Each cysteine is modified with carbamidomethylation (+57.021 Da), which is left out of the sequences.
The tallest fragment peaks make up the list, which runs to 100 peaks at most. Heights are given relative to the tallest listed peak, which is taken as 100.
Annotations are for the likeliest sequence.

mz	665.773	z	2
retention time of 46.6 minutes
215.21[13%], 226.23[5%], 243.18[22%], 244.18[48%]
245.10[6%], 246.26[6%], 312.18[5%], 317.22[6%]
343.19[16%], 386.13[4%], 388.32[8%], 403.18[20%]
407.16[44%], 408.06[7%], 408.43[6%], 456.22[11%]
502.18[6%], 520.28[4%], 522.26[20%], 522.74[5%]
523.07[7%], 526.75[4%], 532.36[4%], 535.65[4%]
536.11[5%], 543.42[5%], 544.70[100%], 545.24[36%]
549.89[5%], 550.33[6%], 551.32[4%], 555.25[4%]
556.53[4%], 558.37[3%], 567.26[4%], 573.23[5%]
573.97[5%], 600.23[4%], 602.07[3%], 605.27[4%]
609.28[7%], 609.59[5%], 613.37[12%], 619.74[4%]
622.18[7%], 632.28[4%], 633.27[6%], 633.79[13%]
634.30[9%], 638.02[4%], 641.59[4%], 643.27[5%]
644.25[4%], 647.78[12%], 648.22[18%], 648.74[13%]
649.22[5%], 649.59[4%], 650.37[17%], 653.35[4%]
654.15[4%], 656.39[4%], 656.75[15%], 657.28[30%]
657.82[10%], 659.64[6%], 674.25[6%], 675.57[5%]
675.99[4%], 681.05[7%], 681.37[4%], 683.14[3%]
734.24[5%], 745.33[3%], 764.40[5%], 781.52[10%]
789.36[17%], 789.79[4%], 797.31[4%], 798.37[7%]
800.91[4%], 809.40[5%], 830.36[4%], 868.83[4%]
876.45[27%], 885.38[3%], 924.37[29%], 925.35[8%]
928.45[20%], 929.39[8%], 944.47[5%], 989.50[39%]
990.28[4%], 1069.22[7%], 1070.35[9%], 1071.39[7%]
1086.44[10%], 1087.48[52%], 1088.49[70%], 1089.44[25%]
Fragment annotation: 244.18: y2 +PK, 407.16: y3 +Y, 522.26: y4 +D, 650.37: y5 +Q, 781.52: y6 +M, 928.45: y7 +M(ox), 1088.49: y8 +C, 544.70: y8^2+, 243.18: b2 +LE, 403.18: b3 +C, 550.33: b4 +M(ox), 681.37: b5 +M, 809.40: b6 +Q, 924.37: b7 +D, 1087.48: b8 +Y, 764.40: y6-NH3, 1070.35: b8-NH3, 215.21: a2, 656.75: precursor-H2O^2+, 408.06: y3 M+1, 925.35: b7 M+1, 929.39: y7 M+1, 1089.44: y8 M+1
What it could be: {"LECM(ox)MQDYPK": 0.80, "LECMM(ox)QDYPK": 0.15}
Positional isomers that this scan does not fully resolve.

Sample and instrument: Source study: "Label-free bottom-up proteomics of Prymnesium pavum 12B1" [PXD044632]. Biological source: Prymnesium parvum. Conditions of this sample: strain: 12B1; material: lyophilized cell pellet; extract: tryptic peptides (urea/SDS lysate). The peptides result from digestion with trypsin. Fragment spectra were generated by CID and measured on Orbitrap Fusion. Fragment masses are of low resolution, good to about 0.5 m/z.